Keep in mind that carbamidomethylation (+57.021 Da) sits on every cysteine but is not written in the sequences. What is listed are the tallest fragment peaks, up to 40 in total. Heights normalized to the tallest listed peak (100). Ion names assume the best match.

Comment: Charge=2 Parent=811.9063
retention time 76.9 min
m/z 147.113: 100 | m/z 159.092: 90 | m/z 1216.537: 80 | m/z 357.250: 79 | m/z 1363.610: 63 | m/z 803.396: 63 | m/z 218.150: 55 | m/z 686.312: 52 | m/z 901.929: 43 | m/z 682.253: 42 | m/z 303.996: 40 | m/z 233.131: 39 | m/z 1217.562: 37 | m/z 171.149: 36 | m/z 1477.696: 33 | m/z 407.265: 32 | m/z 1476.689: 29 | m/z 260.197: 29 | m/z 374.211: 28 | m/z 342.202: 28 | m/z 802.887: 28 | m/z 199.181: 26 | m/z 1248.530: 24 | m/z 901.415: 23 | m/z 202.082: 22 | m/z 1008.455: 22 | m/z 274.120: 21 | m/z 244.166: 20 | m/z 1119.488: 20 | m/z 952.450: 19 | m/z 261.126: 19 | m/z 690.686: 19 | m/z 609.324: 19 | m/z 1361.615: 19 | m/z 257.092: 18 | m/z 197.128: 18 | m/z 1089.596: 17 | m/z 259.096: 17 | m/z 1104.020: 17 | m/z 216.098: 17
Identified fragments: 147.11 (y1 +K), 260.20 (y2 +L), 407.27 (y3 +F), 609.32 (y5 +SD), 686.31 (b6), 901.42 (b8 +QS), 1216.54 (b11 +LSD), 1363.61 (b12 +F), 1476.69 (b13 +L), 802.89 (p-H2O²⁺), 803.40 (p-NH3²⁺), 1477.70 (b13 13C)
Assignment: RDELGDQSLSDFLK (highly likely, 90%)
Elemental formula: C69H111N19O26; Calculated monoisotopic mass: 1621.7948 Da; Explained intensity: 39%; Bond coverage: 6 of 13; Organism: Bos taurus

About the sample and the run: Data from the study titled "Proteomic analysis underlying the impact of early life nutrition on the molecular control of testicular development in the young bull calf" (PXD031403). The sample was prepared from Bos taurus. Sample conditions: material: testes parenchyma. The peptides result from digestion with trypsin. The spectra come from Q Exactive, and fragmentation was by HCD.